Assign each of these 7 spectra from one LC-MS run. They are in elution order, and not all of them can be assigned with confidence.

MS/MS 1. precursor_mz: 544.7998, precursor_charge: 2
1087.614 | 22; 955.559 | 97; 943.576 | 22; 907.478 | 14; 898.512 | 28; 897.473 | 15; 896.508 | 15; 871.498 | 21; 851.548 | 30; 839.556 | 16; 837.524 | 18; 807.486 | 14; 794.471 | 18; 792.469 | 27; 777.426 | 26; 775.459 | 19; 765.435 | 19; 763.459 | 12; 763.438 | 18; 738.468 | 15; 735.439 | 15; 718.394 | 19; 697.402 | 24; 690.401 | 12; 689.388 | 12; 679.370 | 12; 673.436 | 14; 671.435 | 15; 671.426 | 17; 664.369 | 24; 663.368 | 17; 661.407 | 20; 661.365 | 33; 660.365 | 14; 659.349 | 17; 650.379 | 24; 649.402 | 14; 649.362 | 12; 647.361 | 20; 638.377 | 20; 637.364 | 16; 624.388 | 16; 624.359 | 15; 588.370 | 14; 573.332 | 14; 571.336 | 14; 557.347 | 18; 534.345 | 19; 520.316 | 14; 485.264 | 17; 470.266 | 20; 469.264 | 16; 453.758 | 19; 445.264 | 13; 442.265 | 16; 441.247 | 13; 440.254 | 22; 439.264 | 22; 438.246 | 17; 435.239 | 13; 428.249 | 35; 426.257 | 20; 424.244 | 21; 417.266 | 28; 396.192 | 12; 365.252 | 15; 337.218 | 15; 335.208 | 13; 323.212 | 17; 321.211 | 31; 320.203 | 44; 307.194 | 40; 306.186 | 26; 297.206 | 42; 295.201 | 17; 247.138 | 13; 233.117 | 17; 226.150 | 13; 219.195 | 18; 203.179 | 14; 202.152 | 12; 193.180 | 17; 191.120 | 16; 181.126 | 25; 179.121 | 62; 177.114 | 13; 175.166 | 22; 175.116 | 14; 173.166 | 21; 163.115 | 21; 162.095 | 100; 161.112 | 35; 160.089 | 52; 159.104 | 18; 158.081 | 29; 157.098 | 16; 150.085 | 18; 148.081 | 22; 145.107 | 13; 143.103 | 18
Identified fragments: none made
Rank 1: unassigned

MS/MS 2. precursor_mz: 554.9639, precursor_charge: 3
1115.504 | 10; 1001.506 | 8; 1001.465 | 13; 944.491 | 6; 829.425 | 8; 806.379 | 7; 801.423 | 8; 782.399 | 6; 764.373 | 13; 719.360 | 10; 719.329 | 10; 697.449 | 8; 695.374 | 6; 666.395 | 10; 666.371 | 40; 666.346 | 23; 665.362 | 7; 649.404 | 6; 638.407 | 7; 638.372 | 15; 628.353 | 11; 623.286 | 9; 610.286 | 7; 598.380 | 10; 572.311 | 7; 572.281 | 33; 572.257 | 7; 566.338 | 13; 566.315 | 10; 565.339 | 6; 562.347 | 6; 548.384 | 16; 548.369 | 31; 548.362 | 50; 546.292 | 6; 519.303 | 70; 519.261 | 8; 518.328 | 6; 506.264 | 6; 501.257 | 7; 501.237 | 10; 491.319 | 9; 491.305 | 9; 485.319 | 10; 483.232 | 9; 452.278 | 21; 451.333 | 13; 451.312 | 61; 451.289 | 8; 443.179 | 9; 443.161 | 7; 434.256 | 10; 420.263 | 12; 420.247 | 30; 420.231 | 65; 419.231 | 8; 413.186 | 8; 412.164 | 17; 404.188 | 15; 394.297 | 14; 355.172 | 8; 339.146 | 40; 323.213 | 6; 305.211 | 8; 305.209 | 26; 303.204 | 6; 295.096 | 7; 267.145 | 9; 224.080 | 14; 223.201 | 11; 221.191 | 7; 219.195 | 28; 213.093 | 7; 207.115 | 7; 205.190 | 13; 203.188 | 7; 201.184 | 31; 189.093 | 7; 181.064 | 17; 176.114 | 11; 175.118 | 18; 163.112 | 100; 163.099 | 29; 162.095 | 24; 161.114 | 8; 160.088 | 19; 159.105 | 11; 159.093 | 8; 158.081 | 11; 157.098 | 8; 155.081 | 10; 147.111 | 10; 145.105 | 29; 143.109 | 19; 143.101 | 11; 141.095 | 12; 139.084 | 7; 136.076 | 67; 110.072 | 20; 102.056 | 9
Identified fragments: 451.312 y1, 548.369 y2, 420.247 b1, 519.303 b2, 666.371 b3, 829.425 b4, 1001.506 b6, 1115.504 b7, 491.319 a2, 638.372 a3, 136.076 imm(Y), 305.209 intact tag
Rank 1: [iTRAQ8plex]-DVFYDGNPK[iTRAQ8plex]
Posterior probability: 0.85
Modified residues: an iTRAQ 8-plex tag on the N-terminus and an iTRAQ 8-plex tag on K9; Formula: C62[13C]14H115N17[15N]2O22; Theoretical neutral mass: 1661.8874 Da; Bonds covered: 7 of 8; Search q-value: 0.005; Order taken from the database: D5-G6

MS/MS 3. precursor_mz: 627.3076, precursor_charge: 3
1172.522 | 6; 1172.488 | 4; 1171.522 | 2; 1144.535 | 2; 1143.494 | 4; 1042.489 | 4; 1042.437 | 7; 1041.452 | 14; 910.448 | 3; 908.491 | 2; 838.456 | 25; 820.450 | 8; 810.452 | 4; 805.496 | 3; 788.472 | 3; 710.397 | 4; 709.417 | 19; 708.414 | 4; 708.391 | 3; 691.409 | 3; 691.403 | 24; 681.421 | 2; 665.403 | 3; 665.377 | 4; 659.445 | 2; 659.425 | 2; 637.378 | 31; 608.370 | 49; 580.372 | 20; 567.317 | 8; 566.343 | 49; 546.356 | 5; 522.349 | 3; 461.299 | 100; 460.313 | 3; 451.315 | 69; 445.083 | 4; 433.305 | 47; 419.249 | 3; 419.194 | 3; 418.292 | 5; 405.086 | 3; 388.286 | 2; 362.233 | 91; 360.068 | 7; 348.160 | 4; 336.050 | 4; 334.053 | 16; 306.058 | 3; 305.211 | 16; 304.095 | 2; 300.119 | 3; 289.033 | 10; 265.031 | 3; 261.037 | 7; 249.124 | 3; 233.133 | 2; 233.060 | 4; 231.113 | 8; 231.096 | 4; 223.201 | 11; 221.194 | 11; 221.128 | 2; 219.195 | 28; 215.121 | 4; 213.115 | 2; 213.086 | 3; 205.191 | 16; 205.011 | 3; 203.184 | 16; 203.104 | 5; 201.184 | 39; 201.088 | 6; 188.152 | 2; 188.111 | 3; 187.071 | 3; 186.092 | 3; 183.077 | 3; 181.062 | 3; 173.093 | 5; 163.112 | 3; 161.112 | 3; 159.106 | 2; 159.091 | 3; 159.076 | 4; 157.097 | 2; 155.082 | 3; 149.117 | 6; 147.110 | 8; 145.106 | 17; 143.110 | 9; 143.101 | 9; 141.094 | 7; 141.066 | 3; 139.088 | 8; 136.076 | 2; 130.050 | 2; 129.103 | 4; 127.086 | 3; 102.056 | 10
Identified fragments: none made
Rank 1: not identified

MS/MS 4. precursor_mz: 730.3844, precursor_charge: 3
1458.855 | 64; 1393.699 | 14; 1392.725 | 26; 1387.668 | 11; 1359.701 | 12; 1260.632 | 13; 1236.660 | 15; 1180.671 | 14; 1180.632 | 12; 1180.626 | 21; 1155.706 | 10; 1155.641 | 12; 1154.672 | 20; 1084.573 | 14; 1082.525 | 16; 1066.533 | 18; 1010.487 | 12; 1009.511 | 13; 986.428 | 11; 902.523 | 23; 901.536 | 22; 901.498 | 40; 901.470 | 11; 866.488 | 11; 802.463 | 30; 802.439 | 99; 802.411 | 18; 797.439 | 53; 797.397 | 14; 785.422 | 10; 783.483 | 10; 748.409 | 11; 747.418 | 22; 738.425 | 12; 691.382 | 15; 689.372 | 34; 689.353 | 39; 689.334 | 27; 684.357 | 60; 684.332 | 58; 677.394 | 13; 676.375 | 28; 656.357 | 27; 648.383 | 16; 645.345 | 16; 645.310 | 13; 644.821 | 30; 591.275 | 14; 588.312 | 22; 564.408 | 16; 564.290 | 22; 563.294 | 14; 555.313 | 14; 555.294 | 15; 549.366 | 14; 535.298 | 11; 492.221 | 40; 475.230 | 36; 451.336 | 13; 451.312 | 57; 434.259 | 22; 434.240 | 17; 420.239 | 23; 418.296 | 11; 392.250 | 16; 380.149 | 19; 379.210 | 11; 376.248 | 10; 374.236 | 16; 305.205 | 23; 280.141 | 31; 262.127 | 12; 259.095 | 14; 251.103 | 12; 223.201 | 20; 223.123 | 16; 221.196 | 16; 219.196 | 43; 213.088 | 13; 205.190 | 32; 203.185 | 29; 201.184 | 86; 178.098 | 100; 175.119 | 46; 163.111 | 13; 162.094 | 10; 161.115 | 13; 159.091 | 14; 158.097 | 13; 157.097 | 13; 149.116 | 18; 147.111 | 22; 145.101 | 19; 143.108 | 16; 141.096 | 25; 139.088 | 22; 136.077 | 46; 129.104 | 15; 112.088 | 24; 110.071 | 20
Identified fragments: none made
Rank 1: none found

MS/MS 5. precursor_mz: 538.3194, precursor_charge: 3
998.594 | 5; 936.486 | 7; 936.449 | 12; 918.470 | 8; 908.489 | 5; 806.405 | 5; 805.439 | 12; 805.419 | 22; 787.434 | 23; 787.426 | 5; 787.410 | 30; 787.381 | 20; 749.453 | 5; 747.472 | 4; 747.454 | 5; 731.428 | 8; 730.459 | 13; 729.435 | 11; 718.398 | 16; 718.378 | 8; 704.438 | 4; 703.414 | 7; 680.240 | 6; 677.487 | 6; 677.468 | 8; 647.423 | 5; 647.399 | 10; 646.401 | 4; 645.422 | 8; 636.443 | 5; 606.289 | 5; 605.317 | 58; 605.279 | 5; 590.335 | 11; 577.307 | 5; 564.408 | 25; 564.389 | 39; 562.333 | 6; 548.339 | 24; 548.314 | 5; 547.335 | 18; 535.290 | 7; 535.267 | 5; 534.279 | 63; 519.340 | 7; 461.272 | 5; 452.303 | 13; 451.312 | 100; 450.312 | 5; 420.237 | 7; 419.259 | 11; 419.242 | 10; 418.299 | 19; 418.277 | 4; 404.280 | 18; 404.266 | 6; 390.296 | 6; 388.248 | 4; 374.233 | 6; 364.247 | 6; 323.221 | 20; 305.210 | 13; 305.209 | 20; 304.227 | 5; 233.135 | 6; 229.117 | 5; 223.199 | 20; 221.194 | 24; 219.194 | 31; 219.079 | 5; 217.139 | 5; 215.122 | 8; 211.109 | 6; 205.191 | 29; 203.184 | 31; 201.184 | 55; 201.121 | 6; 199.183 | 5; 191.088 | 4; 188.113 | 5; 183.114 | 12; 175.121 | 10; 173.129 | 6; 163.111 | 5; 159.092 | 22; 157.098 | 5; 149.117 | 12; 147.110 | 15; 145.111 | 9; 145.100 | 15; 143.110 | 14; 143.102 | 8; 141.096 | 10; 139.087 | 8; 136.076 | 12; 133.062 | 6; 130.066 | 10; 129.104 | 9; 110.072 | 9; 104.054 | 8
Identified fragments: 451.312 y1, 564.408 y2, 677.487 y3, 419.259 b1, 534.279 b2, 605.317 b3, 718.398 b4, 805.439 b5, 936.486 b6, 787.426 b5-H2O, 918.470 b6-H2O, 908.489 a6, 104.054 imm(M)
Rank 1: [iTRAQ8plex]-NDALSMIIK[iTRAQ8plex]
Posterior probability: 0.95
Modified residues: an iTRAQ 8-plex tag on the N-terminus and an iTRAQ 8-plex tag on K9; Formula: C57[13C]14H125N17[15N]2O20S; Theoretical neutral mass: 1611.9479 Da; Bonds covered: 8 of 8; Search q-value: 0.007; Order taken from the database: none

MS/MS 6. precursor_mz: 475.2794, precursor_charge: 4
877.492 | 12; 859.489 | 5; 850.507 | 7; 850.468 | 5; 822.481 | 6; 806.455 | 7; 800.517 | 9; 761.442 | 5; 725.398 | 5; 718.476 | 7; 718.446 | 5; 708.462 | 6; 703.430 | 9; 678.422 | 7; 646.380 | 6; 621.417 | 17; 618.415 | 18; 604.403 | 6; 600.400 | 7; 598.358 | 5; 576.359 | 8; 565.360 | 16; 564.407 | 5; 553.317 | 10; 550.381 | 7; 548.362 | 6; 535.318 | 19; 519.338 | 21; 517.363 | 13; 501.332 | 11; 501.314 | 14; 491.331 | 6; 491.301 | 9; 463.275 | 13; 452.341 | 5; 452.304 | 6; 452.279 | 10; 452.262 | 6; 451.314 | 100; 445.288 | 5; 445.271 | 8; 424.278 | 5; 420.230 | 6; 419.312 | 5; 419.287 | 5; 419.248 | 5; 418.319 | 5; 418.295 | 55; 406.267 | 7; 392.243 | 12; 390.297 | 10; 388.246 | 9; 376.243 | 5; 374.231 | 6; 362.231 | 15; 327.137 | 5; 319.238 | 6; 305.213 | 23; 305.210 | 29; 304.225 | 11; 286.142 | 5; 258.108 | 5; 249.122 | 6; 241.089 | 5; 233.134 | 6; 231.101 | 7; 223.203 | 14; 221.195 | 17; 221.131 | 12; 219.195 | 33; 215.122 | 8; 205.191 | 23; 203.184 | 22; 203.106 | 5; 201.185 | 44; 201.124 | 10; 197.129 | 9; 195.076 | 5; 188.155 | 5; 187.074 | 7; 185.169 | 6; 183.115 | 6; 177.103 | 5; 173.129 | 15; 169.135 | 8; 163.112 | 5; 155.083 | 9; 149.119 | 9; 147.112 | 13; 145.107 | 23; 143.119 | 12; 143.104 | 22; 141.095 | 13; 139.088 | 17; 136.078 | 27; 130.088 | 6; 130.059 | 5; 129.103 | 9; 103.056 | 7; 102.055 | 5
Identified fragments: 451.314 y1, 565.360 y3, 362.231 b1, 463.275 b2, 576.359 b3, 806.455 b5, 877.492 b6, 491.301 y2-NH3, 445.271 b2-H2O, 859.489 b6-H2O, 548.362 a3, 102.055 imm(E), 305.210 intact tag
Rank 1: [iTRAQ8plex]-GTLTEAFPVLGGK[iTRAQ8plex]
Posterior probability: 0.40

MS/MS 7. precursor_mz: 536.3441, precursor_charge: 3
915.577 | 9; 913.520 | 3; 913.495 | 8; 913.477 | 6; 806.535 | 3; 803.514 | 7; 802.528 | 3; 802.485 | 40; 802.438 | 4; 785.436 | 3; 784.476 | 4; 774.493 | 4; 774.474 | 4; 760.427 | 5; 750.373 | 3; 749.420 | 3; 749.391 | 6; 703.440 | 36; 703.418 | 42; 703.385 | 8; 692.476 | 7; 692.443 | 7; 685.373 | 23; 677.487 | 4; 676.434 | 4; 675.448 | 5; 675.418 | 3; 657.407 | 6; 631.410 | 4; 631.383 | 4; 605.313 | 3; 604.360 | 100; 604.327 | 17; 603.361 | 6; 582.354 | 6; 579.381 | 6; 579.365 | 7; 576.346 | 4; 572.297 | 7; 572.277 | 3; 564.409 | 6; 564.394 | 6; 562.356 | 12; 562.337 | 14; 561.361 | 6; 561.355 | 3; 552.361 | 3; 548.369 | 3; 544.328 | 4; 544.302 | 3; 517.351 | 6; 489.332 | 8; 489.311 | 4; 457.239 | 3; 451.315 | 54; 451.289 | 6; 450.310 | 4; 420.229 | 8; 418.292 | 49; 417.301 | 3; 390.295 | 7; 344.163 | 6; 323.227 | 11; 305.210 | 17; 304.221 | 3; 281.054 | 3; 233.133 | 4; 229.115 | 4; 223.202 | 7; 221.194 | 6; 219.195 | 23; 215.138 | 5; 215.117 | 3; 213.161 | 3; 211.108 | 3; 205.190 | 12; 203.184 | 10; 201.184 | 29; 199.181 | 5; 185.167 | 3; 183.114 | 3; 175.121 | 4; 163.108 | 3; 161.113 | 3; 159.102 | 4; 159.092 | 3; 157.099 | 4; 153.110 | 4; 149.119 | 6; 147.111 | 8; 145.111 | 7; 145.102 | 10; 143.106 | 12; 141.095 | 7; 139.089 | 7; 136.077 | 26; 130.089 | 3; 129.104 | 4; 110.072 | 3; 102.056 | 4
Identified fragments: 451.315 y1, 579.381 y2, 418.292 b1, 489.332 b2, 604.360 b3, 703.440 b4, 802.485 b5, 915.577 b6, 561.361 y2-H2O, 562.356 y2-NH3, 784.476 b5-H2O, 390.295 a1, 305.210 intact tag
Rank 1: [iTRAQ8plex]-IADVVLLQK[iTRAQ8plex]
Posterior probability: 0.95
Modified residues: an iTRAQ 8-plex tag on the N-terminus and an iTRAQ 8-plex tag on K9; Formula: C60[13C]14H131N17[15N]2O19; Theoretical neutral mass: 1606.0279 Da; Bonds covered: 8 of 8; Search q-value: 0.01; Order taken from the database: none

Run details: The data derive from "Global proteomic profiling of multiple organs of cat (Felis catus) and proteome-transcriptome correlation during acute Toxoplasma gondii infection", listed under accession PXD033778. Sampled organism(s): Felis catus. Sample conditions: time: 7 days post-infection. The proteins underwent trypsin digestion. Tandem mass spectra were obtained on TripleTOF 5600.